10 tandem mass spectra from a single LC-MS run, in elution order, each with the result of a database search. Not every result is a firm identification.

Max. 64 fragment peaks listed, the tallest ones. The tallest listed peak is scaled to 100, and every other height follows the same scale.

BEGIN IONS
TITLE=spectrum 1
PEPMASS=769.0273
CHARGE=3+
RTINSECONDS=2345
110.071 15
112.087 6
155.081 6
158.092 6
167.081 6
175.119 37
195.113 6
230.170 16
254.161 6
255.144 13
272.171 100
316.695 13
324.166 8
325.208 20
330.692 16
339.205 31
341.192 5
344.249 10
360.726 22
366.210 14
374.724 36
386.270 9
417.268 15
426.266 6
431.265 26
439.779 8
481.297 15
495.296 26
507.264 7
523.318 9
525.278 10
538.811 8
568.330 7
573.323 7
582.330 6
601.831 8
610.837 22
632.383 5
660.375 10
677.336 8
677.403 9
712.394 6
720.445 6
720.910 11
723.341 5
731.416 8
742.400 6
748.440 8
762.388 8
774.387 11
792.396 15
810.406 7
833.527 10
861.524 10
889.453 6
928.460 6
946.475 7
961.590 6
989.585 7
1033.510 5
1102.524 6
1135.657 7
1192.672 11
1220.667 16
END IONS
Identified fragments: immonium H (110.071); immonium R-NH3 (112.087); int GP (155.081); y1-NH3+ (158.092); y1+ (175.119); int PP (195.113); whole tag (230.170); y2-H2O+ (254.161); y2-NH3+ (255.144); y2+ (272.171); b4-NH3++ (330.692); b4++ (339.205); y3-H3PO4+ (341.192); b5-NH3++ (366.210); b5++ (374.724); b1+ (386.270); b2-NH3+ (426.266); b6++ (431.265); b7++ (495.296); b3-NH3+ (523.318); y5-H3PO4+ (525.278); b8++ (538.811); b9-H2O++ (573.323); b9++ (582.330); b10-H2O++ (601.831); b10++ (610.837); b4-NH3+ (660.375); b4+ (677.403); a5+ (720.445); b5-NH3+ (731.416); b13-H3PO4++ (742.400); b5+ (748.440); a6+ (833.527); b6+ (861.524); a7+ (961.590); b7+ (989.585); a10+ (1192.672); b10+ (1220.667)
Best hit: [TMT6plex]-RGPHALQSSGPPS[Phospho]TPSS[Phospho]PR
Certainty: 55%
Could also be: [TMT6plex]-RGPHALQSS[Phospho]GPPSTPSS[Phospho]PR (prob. 25%); [TMT6plex]-RGPHALQSSGPPST[Phospho]PSS[Phospho]PR (prob. 15%)
The peaks do not settle the modification site.
Protein: Transcription factor HIVEP2 (HIVEP2, P31629); Organism: Homo sapiens; Observed mass: 2304.060 Da

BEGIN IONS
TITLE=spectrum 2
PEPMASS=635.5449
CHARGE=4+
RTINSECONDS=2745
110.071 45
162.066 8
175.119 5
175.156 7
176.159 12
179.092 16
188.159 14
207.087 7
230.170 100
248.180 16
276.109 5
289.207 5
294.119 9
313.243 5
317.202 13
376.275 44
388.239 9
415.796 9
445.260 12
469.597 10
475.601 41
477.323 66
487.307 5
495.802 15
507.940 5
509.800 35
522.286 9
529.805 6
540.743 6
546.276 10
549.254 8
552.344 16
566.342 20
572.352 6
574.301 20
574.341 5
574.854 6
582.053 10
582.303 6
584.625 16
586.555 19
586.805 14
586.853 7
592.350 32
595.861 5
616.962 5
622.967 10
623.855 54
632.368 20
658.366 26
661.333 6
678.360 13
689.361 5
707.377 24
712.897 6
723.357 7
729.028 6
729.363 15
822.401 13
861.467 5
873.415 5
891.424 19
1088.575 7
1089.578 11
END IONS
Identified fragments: immonium H (110.071); whole tag (230.170); a1+ (289.207); b1+ (317.202); y1+ (376.275); b2+ (388.239); b3+ (445.260); y2+ (477.323); b6++ (509.800); b7++ (566.342); b4+ (574.301); y3-H2O+ (574.341); y3+ (592.350); b8++ (623.855); b9-H3PO4++ (658.366); b5+ (661.333); y4-H2O+ (689.361); y4+ (707.377); y5+ (822.401); y6-H3PO4+ (891.424)
Best hit: [TMT6plex]-SAGESK[TMT6plex]LDS[Phospho]HS[Phospho]DDDTK[TMT6plex]
Certainty: 99%
Chemical formula: C90[13C]12H168N23[15N]3O44P2; Cleavages seen: 13 of 15; Protein: Centrosome-associated protein 350 (CEP350, Q5VT06); Organism: Homo sapiens; Observed mass: 2538.150 Da; Residues whose order the peaks leave open: S9-S11

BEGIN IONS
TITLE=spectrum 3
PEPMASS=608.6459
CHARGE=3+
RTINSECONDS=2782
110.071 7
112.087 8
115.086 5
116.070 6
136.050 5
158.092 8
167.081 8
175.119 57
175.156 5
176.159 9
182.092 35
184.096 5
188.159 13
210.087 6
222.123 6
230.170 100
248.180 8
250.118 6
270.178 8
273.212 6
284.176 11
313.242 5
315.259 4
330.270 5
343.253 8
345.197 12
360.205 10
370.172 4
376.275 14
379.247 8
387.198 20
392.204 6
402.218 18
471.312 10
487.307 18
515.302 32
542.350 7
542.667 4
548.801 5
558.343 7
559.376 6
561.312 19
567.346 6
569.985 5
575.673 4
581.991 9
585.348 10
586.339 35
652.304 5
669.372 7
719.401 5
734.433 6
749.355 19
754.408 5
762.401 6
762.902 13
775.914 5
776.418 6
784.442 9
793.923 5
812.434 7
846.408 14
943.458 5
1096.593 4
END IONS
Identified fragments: immonium R-NH3 (112.087); y1-NH3+ (158.092); y1+ (175.119); whole tag (230.170); b1+ (345.197); y3-NH3+ (370.172); y3+ (387.198); b2+ (402.218); a3+ (487.307); b3+ (515.302); a4+ (558.343); b7++ (585.348); b4+ (586.339); b11-H3PO4++ (776.418); a6+ (784.442); b6+ (812.434)
Best hit: [TMT6plex]-DGLAPEK[TMT6plex]TS[Phospho]PDR
Certainty: 90%
Could also be: [TMT6plex]-DGLAPEK[TMT6plex]T[Phospho]SPDR (prob. 5%)
The peaks do not settle the modification site.
Chemical formula: C69[13C]8H129N18[15N]2O28P; Cleavages seen: 8 of 11; Protein: Arginine/serine-rich coiled-coil protein 2 (RSRC2, Q7L4I2); Organism: Homo sapiens; Observed mass: 1822.916 Da; Residues whose order the peaks leave open: P5-E6, T8-S9, P10-D11

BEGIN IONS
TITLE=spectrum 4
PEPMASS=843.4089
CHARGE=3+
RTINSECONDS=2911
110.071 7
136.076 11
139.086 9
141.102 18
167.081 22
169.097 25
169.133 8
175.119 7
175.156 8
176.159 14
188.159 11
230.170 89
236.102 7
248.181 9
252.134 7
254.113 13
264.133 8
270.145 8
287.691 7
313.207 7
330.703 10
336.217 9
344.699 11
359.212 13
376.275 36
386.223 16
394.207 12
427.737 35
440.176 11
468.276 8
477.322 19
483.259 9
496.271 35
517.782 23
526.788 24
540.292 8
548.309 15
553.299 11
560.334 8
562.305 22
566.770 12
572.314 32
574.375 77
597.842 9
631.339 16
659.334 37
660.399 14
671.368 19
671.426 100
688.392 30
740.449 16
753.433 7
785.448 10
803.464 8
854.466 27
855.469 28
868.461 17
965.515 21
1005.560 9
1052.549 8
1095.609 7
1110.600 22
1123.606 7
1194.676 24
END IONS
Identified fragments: int PA-CO (141.102); int PA (169.097); whole tag (230.170); int PTA-H2O (252.134); int PTA (270.145); y3++ (287.691); y4++ (336.217); b4++ (344.699); y1+ (376.275); b6-H3PO4++ (427.737); y2+ (477.322); b8-H3PO4++ (526.788); b3+ (560.334); b9-H3PO4++ (562.305); b8-H2O++ (566.770); y3+ (574.375); a4+ (660.399); b4-NH3+ (671.368); y4+ (671.426); b4+ (688.392); y5-H3PO4+ (740.449); b5+ (785.448); b6-H3PO4+ (854.466); y6-H3PO4+ (855.469); y9-H3PO4+ (1110.600); b9-H3PO4+ (1123.606)
Best hit: [TMT6plex]-RSSQPS[Phospho]PTAVPASDS[Phospho]PPTK[TMT6plex]
Certainty: 95%
Chemical formula: C96[13C]8H174N26[15N]2O40P2; Cleavages seen: 7 of 18; Protein: MAP7 domain-containing protein 1 (MAP7D1, Q3KQU3); Organism: Homo sapiens; Observed mass: 2527.205 Da; Residues whose order the peaks leave open: R1-S3, S6-S15

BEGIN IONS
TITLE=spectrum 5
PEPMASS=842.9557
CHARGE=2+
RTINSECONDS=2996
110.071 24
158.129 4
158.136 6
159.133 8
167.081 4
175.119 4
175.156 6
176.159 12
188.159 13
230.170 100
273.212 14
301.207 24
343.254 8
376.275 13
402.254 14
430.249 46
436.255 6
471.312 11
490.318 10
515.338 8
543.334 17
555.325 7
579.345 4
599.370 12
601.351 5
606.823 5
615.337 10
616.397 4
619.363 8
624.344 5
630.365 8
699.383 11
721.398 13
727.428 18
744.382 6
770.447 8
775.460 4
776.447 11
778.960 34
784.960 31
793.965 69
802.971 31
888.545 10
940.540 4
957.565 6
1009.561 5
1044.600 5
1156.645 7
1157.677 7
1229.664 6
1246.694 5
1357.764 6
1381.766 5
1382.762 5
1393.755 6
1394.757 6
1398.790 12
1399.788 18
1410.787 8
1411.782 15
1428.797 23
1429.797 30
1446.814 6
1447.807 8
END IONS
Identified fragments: whole tag (230.170); a1+ (273.212); b1+ (301.207); y1+ (376.275); a2+ (402.254); b2+ (430.249); y2+ (490.318); a3+ (515.338); b3+ (543.334); y8-H3PO4++ (579.345); y3-H2O+ (601.351); y3+ (619.363); b4+ (630.365); b5-H3PO4+ (699.383); y4+ (775.460); prec-H3PO4++ (793.965); y5+ (888.545); y6-H3PO4+ (957.565); y7-H3PO4+ (1044.600); y8-H3PO4+ (1157.677)
Best hit: [TMT6plex]-AEISS[Phospho]IRENK[TMT6plex]
Certainty: 99%
Chemical formula: C63[13C]8H124N17[15N]2O25P; Cleavages seen: 9 of 9; Protein: Ankycorbin (RAI14, Q9P0K7); Organism: Homo sapiens; Observed mass: 1683.897 Da; Residues whose order the peaks leave open: none

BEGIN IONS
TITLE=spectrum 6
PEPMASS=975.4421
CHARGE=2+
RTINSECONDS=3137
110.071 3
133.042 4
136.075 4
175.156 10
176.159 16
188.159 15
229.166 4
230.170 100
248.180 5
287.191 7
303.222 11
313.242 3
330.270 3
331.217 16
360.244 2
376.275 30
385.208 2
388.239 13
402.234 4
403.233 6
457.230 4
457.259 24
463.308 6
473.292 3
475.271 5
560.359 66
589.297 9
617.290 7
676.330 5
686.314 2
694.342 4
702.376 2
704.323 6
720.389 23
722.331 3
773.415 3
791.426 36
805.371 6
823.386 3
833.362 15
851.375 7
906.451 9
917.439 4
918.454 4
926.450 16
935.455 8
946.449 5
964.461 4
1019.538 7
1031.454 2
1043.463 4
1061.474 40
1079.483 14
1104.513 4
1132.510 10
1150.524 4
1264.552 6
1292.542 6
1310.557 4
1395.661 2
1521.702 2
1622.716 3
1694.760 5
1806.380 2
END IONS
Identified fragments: immonium C(cam) (133.042); whole tag (230.170); a1+ (303.222); b1+ (331.217); a2+ (360.244); y1+ (376.275); b2+ (388.239); b3-H2O+ (457.259); y2+ (463.308); b3+ (475.271); y3+ (560.359); b4-H2O+ (617.290); y4-H2O+ (702.376); b5-H3PO4+ (704.323); y4+ (720.389); y5-H2O+ (773.415); y5+ (791.426); b6-H3PO4+ (833.362); y6+ (906.451); prec-H3PO4++ (926.450); b7-H3PO4+ (946.449); y7+ (1019.538); b8-H3PO4+ (1061.474); b9-H3PO4+ (1132.510); b10-H3PO4+ (1292.542)
Best hit: [TMT6plex]-TGSC[Carbamidomethyl]S[Phospho]ELDAC[Carbamidomethyl]PSK[TMT6plex]
Certainty: 75%
Could also be: [TMT6plex]-TGS[Phospho]C[Carbamidomethyl]SELDAC[Carbamidomethyl]PSK[TMT6plex] (prob. 20%)
The peaks do not settle the modification site.
Protein: Kinesin-like protein KIF13A (KIF13A, Q9H1H9); Organism: Homo sapiens; Observed mass: 1948.870 Da

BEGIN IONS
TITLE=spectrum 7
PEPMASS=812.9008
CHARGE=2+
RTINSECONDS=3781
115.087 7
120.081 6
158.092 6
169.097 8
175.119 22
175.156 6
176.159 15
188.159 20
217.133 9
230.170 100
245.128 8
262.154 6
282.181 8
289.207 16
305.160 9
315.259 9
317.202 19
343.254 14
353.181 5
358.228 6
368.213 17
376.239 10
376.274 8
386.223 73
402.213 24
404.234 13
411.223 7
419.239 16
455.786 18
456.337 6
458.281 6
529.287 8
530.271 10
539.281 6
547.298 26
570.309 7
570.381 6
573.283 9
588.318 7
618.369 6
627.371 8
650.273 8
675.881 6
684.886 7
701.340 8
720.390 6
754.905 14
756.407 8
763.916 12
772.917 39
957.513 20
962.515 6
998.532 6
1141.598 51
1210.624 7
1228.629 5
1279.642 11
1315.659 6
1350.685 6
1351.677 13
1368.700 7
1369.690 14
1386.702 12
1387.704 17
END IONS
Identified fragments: immonium F (120.081); y1-NH3+ (158.092); y1+ (175.119); whole tag (230.170); int PAL (282.181); a1+ (289.207); y2-NH3+ (305.160); b1+ (317.202); int PSPA (353.181); b2-H3PO4+ (386.223); y3-NH3+ (402.213); int PALE (411.223); y3+ (419.239); y4-H2O+ (529.287); y4-NH3+ (530.271); int PALEQ (539.281); y4+ (547.298); b4-H3PO4+ (570.309); b4-H2O+ (650.273); prec-H3PO4++ (763.916); y8+ (957.513); y10+ (1141.598); y11-H3PO4+ (1210.624)
Best hit: [TMT6plex]-SS[Phospho]PSPALEQPFR
Certainty: 90%
Could also be: [TMT6plex]-SSPS[Phospho]PALEQPFR (prob. 5%)
The peaks do not settle the modification site.
Chemical formula: C66[13C]4H111N17[15N]O24P; Cleavages seen: 6 of 11; Protein: Synergin gamma (SYNRG, Q9UMZ2); Organism: Homo sapiens; Observed mass: 1623.787 Da; Residues whose order the peaks leave open: P3-S4, P5-E8, P10-F11

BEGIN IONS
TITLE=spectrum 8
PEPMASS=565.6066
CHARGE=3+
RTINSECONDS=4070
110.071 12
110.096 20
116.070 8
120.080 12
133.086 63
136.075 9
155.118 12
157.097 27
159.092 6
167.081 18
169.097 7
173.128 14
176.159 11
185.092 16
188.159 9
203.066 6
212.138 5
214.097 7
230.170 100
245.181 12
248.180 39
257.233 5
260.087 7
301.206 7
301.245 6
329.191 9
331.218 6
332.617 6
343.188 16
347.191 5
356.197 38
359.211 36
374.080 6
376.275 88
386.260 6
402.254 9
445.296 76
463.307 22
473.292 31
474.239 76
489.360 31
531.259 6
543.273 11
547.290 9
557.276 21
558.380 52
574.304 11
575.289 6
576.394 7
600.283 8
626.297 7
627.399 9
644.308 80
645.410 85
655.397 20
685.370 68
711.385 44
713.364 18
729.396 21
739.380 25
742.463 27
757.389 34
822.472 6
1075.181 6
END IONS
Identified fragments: int PS-CO (157.097); int PS-H2O (167.081); int PS (185.092); whole tag (230.170); a1+ (331.218); b1+ (359.211); y1+ (376.275); y2-H3PO4+ (445.296); b2+ (474.239); y2+ (543.273); a3+ (547.290); b3-H2O+ (557.276); y3-H3PO4+ (558.380); b3+ (575.289); b4-H3PO4+ (644.308); y4-H3PO4+ (645.410); y5-H3PO4+ (742.463); b5-H3PO4+ (757.389)
Best hit: [TMT6plex]-EDTS[Phospho]LPSLS[Phospho]K[TMT6plex]
Certainty: 75%
Could also be: [TMT6plex]-EDTS[Phospho]LPS[Phospho]LSK[TMT6plex] (prob. 15%)
The peaks do not settle the modification site.
Protein: Rho GTPase-activating protein 35 (ARHGAP35, Q9NRY4); Organism: Homo sapiens; Observed mass: 1693.798 Da

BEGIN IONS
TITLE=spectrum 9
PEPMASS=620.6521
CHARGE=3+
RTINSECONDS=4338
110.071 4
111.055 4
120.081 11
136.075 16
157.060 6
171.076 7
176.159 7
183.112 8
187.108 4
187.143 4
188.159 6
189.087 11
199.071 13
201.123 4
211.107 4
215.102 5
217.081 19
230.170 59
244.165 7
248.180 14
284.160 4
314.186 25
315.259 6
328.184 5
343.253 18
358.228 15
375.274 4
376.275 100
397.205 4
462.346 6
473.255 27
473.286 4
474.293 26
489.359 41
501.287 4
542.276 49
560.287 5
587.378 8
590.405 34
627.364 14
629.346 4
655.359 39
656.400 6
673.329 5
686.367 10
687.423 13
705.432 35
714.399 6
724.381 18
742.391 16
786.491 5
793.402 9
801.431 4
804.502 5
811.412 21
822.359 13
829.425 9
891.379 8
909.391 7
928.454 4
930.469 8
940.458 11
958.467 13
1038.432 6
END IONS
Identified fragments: int LS-H2O (183.112); int VD-CO (187.108); int SE-CO (189.087); int SE-H2O (199.071); int LS (201.123); int VD (215.102); int SE (217.081); whole tag (230.170); b1+ (358.228); y1+ (376.275); b2+ (473.255); y2+ (489.359); b3-H3PO4+ (542.276); y3+ (590.405); b4-H3PO4+ (655.359); y4-H2O+ (687.423); y4+ (705.432); b5-H3PO4+ (742.391); y5-H2O+ (786.491); y5+ (804.502); b5-H2O+ (822.359); b6-H3PO4+ (829.425); b6-H2O+ (909.391); prec++ (930.469); b7-H3PO4+ (958.467); b7-H2O+ (1038.432)
Best hit: [TMT6plex]-QDS[Phospho]LSSEVDTLK[TMT6plex]
Certainty: 98%
Chemical formula: C70[13C]8H133N16[15N]2O31P; Cleavages seen: 7 of 11; Protein: Golgin subfamily A member 3 (GOLGA3, Q08378); Organism: Homo sapiens; Observed mass: 1858.934 Da; Residues whose order the peaks leave open: S3-E7

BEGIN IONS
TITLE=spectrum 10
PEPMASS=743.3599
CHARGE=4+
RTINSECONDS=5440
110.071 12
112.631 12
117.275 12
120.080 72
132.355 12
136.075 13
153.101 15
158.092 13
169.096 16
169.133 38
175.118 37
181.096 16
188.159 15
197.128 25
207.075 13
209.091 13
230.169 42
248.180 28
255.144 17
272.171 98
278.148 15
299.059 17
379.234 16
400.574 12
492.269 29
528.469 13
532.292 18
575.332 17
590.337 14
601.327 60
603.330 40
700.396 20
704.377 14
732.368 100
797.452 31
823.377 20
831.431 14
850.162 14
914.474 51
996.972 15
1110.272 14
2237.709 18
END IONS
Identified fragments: y1-NH3+ (158.092); int PV-CO (169.133); y1+ (175.118); int PV (197.128); whole tag (230.169); y2-NH3+ (255.144); y2+ (272.171); b3+ (532.292); a4+ (575.332); y5+ (601.327); b4+ (603.330); y6+ (700.396); a5+ (704.377); b5+ (732.368); y7+ (797.452); b6+ (831.431); b7-H3PO4+ (914.474)
Best hit: [TMT6plex]-TNSAEVT[Phospho]PPVLSVMGEAT[Phospho]PVSIEPR
Certainty: 70%
Could also be: [TMT6plex]-TNSAEVT[Phospho]PPVLS[Phospho]VMGEATPVSIEPR (prob. 15%)
The peaks do not settle the modification site.
Protein: Mitotic deacetylase-associated SANT domain protein (MIDEAS, Q6PJG2); Organism: Homo sapiens; Observed mass: 2969.410 Da

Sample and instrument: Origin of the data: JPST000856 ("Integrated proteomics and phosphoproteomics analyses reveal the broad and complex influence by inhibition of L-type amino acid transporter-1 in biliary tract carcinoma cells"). Source organism: Homo sapiens. Sample conditions: strain: KKU-100; material: biliary tract cancer cells; extract: IMAC phosphopeptide enrichment. Protease: trypsin. MS instrument: Q Exactive.